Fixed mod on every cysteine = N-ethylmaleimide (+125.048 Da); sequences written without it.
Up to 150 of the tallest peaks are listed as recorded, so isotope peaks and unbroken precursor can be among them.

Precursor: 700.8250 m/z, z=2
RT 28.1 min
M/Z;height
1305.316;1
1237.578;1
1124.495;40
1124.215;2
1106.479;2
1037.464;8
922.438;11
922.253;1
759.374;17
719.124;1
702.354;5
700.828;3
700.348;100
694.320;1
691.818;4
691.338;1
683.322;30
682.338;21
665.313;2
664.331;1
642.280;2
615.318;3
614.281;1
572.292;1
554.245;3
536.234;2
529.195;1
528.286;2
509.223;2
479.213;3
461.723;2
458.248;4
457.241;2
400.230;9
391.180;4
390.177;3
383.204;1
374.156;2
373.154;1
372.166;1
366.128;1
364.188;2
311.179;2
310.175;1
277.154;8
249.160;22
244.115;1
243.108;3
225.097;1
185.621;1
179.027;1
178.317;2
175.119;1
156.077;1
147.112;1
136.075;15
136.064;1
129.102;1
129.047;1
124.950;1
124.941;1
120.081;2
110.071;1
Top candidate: YLSDYGSSQPQR (high)
PTMs: none | Monoisotopic mass: 1399.6368 Da | Precursor mass error: -1.0 ppm | Intensity explained: 43% | Observed mass: 1399.635 Da | Peptide ends: one end was not made by the enzyme | Order taken from the database: G6-S7, P10-Q11
Peak identities:
175.119,y1
400.230,y3
528.286,y4
615.318,y5
759.374,y7
922.438,y8
461.723,y8++
1037.464,y9
1124.495,y10
1237.578,y11
277.154,b2
364.188,b3
479.213,b4
642.280,b5
383.204,y3-NH3
1106.479,y10-H2O
249.160,a2
614.281,a5
691.818,precursor-H2O++
700.828,precursor++
366.128,int(SDY)
136.075,imm Y

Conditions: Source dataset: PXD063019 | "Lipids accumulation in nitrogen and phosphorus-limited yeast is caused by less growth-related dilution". Species listed for the study: Yarrowia lipolytica and Rhodotorula toruloides. The proteins were cleaved with trypsin. Ion dissociation was performed by HCD.